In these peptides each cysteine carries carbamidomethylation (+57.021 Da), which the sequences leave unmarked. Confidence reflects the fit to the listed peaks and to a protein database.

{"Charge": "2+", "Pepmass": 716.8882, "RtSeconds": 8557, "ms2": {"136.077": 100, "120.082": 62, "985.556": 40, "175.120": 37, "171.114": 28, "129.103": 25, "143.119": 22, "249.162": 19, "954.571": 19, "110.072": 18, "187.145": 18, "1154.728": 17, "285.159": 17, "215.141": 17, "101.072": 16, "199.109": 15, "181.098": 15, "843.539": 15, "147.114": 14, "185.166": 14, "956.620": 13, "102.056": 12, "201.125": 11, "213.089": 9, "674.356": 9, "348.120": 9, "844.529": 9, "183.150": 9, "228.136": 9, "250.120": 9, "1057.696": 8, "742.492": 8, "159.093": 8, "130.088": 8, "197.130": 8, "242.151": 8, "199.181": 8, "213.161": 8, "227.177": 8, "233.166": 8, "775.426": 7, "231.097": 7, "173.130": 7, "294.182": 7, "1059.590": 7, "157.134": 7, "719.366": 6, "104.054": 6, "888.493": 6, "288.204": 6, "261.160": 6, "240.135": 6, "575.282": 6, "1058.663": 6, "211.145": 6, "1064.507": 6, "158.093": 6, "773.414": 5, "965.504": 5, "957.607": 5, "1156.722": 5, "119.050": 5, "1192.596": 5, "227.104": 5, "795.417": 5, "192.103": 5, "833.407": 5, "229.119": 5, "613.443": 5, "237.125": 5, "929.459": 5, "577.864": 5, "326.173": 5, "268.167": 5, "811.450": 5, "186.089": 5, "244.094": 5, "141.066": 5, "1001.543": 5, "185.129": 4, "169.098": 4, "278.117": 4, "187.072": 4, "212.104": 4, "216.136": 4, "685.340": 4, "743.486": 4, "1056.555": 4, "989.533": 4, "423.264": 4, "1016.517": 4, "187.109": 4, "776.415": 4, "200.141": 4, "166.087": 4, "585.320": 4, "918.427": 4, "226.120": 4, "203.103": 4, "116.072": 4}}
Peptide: GLNYPIMNLLER
Confidence: almost certain, 99%
Mods: none | Formula: C64H105N17O18S | Calculated mass: 1431.7544 Da | Precursor mass error: +5.2 ppm | Intensity explained: 28% | Bonds covered: 7 of 11 | From protein: ethanolamine-phosphate cytidylyltransferase (MUQ1, A0A1D8PG14) | Species: Candida albicans | Order not fixed by the main ion series: G1-L2, M7-L9, L10-E11
Marked peaks: {"y1+": 175.120, "y6+": 775.426, "y7+": 888.493, "y8+": 985.556, "b2+": 171.114, "b3+": 285.159, "b9+": 1016.517, "y1-NH3+": 158.093, "a2+": 143.119, "imm E": 102.056, "imm M": 104.054, "imm Y": 136.077}

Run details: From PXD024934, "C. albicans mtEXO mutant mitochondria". Organism: Candida albicans. The sample: material: isolated mitochondria; extract: FASP trypsin digest. enzyme=trypsin. Data were collected with HCD fragmentation on LTQ Orbitrap Elite.